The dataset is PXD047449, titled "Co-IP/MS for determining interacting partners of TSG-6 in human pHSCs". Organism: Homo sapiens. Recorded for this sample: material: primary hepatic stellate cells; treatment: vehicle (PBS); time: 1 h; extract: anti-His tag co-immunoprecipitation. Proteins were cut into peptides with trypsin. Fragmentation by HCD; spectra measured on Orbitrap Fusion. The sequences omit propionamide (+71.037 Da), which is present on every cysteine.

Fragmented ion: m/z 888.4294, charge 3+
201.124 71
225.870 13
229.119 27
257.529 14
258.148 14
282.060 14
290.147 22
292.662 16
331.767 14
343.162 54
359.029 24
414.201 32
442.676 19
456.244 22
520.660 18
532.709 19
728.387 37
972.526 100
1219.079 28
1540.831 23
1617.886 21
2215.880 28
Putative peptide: DINAYNCEEPTEKLPFPIIDDR (90%)
Modifications: only the fixed ones
Molecular formula: C117H179N29O40S
Monoisotopic mass: 2662.2585 Da
Error: +3.0 ppm
Bonds covered: 6 of 21
What each peak is:
290.147,y2
972.526,y8
1540.831,y13
229.119,b2
343.162,b3
414.201,b4
201.124,a2
258.148,EK internal
456.244,PTEK internal